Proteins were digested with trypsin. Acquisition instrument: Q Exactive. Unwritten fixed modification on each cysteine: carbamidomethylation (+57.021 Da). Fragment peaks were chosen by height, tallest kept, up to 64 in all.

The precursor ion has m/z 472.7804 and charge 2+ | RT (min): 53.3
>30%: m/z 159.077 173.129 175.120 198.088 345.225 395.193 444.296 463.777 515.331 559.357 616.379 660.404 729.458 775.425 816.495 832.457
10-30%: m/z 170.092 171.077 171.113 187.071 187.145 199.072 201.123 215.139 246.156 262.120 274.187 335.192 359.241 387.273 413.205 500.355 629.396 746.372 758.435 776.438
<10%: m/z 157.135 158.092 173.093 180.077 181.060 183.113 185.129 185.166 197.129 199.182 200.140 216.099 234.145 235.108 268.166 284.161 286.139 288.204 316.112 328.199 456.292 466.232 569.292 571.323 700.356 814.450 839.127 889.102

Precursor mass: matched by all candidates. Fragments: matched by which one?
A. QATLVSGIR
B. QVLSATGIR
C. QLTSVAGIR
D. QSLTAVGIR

D, that is, QSLTAVGIR. Matched b and y fragment ions: 4 for A, 4 for B, 5 for C and 9 for D.

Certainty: 99%
Explained peaks: 158.092 -> y1-NH3 | 171.113 -> int. AV | 173.093 -> int. TA | 173.129 -> int. SL-CO | 175.120 -> y1 | 183.113 -> int. SL-H2O | 187.145 -> int. LT-CO | 197.129 -> int. LT-H2O | 198.088 -> b2-H2O | 199.072 -> b2-NH3 | 201.123 -> int. SL | 215.139 -> int. LT | 216.099 -> b2 | 288.204 -> y2 | 328.199 -> y3-NH3 | 345.225 -> y3 | 413.205 -> b4-NH3 | 444.296 -> y4 | 463.777 -> precursor-H2O²⁺ | 515.331 -> y5 | 616.379 -> y6 | 729.458 -> y7 | 816.495 -> y8